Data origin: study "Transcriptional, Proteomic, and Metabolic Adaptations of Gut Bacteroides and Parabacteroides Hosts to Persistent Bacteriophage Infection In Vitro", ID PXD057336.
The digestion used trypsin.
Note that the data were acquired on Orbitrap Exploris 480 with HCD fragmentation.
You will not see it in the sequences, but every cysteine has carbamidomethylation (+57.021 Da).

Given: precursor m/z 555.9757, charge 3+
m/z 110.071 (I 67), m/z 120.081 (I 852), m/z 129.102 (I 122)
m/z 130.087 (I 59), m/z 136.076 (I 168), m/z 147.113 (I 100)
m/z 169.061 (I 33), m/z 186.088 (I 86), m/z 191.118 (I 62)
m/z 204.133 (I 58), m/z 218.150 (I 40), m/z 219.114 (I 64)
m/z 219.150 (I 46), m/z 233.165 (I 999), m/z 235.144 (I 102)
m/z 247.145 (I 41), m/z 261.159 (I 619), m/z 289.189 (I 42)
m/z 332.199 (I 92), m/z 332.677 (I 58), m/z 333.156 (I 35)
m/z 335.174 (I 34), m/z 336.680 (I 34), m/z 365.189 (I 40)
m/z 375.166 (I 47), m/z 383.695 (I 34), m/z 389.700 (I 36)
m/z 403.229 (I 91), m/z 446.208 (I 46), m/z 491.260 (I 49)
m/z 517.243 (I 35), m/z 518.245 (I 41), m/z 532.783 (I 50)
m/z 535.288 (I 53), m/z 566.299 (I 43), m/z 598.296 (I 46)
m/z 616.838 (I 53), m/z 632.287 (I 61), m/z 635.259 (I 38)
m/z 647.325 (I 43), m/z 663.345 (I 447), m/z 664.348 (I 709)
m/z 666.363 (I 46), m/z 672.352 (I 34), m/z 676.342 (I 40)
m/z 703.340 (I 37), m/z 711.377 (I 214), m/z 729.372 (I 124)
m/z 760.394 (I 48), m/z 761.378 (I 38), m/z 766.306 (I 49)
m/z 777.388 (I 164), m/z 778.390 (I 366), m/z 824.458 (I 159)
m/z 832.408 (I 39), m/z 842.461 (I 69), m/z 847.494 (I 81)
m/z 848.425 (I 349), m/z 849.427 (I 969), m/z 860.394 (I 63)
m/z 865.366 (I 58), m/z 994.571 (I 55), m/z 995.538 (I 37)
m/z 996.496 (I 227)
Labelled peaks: 147.113 -> y1, 204.133 -> y2, 335.174 -> y3, 535.288 -> y5, 672.352 -> y6, 336.680 -> y6²⁺, 729.372 -> y7, 365.189 -> y7²⁺, 842.461 -> y8, 598.296 -> b5, 711.377 -> b6, 824.458 -> b7, 994.571 -> b9, 616.838 -> b11²⁺, 666.363 -> b12²⁺, 760.394 -> b14²⁺, 129.102 -> y1-H2O, 130.087 -> y1-NH3, 110.071 -> imm H
Sequence: NERPTLIIGHTVMGK
Probability correct: 90%
Alternative assignments: none in contention
PTMs: none
Calculated mass: 1664.9032 Da
Error: +1.2 ppm
Intensity explained: 16%
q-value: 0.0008
Neutral mass: 1664.905 Da